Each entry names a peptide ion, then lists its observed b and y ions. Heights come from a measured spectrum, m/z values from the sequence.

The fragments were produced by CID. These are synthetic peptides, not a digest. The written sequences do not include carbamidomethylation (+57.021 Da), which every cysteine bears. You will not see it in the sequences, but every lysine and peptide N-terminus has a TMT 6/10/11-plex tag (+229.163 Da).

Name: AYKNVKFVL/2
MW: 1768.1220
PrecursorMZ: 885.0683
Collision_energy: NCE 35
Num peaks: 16
301.207 2 b1+
464.271 2 b2+
517.824 1 b5++
653.437 2 y7++
696.453 42 b6++
734.968 5 y8++
735.497 14 y4+
769.987 91 b7++
819.521 100 b8++
821.529 19 b3+
834.565 4 y5+
935.571 7 b4+
948.608 6 y6+
1034.640 8 b5+
1305.866 3 y7+
1468.929 4 y8+

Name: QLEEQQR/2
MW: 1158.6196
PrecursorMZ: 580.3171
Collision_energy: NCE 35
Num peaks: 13
175.119 13 y1+
303.178 10 y2+
358.229 56 b1+
401.706 2 y6++
431.236 66 y3+
471.313 47 b2+
560.279 68 y4+
600.355 79 b3+
689.321 23 y5+
729.398 100 b4+
802.405 56 y6+
857.457 45 b5+
985.515 46 b6+

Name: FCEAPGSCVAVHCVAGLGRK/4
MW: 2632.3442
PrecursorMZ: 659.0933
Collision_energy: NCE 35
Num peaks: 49
295.203 1 y3++
376.276 15 y1+
377.239 6 b1+
380.256 1 y5++
409.571 23 y9+++
415.774 4 y6++
442.594 9 y10+++
465.308 8 y7++
466.273 10 y11+++
499.296 11 y12+++
532.377 2 y2+
537.269 6 b2+
545.324 37 y8++
552.639 6 y13+++
581.650 10 y14+++
589.398 5 y3+
600.657 7 y15+++
613.853 55 y9++
633.008 62 y16+++
663.387 6 y10++
666.312 15 b3+
698.906 100 y11++
699.701 19 y18+++
702.482 2 y4+
737.349 73 b4+
748.440 39 y12++
753.045 8 y19+++
759.504 12 y5+
772.863 5 b12++
828.455 22 y13++
830.541 6 y6+
834.402 2 b5+
852.878 3 b13++
871.971 5 y14++
891.423 10 b6+
900.482 9 y15++
902.413 7 b14++
929.609 2 y7+
937.931 1 b15++
949.009 21 y16++
966.442 2 b16++
978.455 6 b7+
984.527 1 y17++
1049.048 2 y18++
1089.640 3 y8+
1138.486 6 b8+
1237.554 2 b9+
1308.591 2 b10+
1407.660 2 b11+